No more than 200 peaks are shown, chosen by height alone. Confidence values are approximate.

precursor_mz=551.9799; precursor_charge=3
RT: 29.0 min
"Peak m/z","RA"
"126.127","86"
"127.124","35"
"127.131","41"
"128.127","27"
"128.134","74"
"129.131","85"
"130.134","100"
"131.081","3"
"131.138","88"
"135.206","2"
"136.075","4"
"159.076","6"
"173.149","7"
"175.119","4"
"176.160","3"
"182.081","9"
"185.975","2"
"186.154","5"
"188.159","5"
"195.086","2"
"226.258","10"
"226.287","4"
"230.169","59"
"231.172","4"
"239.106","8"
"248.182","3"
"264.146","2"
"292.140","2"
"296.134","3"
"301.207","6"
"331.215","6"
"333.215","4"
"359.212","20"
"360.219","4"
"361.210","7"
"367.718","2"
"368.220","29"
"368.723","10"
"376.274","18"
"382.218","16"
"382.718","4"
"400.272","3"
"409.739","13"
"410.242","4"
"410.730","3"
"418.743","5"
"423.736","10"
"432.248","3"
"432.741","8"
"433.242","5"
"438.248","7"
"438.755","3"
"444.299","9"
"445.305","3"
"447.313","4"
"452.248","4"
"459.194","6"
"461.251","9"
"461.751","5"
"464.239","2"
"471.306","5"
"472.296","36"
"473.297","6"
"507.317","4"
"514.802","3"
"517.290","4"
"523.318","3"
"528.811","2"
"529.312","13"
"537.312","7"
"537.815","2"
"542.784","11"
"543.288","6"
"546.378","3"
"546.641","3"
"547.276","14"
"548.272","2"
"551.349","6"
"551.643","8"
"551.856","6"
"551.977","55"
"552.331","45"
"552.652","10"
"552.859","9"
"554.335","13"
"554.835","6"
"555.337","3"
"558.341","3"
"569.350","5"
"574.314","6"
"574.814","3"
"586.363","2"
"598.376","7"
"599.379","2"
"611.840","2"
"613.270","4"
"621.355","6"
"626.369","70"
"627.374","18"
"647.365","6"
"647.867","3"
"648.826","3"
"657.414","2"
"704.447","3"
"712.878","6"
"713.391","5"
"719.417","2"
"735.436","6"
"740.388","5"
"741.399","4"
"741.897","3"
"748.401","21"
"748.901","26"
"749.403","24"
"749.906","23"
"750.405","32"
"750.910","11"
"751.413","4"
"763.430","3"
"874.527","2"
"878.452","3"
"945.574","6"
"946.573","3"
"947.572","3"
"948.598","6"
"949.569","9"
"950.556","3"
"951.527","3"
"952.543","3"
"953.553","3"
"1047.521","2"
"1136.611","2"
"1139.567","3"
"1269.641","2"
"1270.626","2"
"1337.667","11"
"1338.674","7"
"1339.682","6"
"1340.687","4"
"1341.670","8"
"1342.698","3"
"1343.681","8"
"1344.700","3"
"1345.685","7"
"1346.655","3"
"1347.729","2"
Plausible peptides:
1. (tmt)-MADK(tmt)ENMK(tmt) - confident, 99%
Modifications: a TMT 6/10/11-plex tag on the N-terminus, a TMT 6/10/11-plex tag on K4 and a TMT 6/10/11-plex tag on K8
Precursor error: -1.2 ppm
Matched intensity: 48%
Cleavages seen: 7 of 7
Residues whose order the peaks leave open: none
Fragment matches: 130.134 reporter ion, 131.138 reporter ion, 126.127 reporter ion, 129.131 reporter ion, 128.134 reporter ion, 230.169 cleaved tag, 551.977 parent^3+, 127.131 reporter ion, 127.124 reporter ion, 750.405 y4, 128.127 reporter ion, 376.274 y1, 547.276 b3, 554.335 y5^2+, 361.210 b1, 647.365 y7^2+, 574.314 b6^2+, 554.835 y5^2+ isotope, 621.355 y3, 231.172 cleaved tag isotope, 507.317 y2, 751.413 y4 isotope, 517.290 b5^2+, 333.215 a1, 574.814 b6^2+ isotope, 647.867 y7^2+ isotope, 432.248 b2, 555.337 y5^2+ 2nd isotope, 611.840 y6^2+

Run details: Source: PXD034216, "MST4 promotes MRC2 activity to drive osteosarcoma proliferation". The sample analysed here came from Homo sapiens. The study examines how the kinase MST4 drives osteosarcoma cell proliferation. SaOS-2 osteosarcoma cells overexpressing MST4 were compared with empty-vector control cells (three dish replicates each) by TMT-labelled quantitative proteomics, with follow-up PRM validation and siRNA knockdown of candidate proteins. Sample details: strain: SaOS-2; material: osteosarcoma cells; tmt mix: MST4 overexpression and empty vector control, three replicates each. The sample was digested using trypsin. Instrument: Orbitrap Fusion; fragmentation: HCD.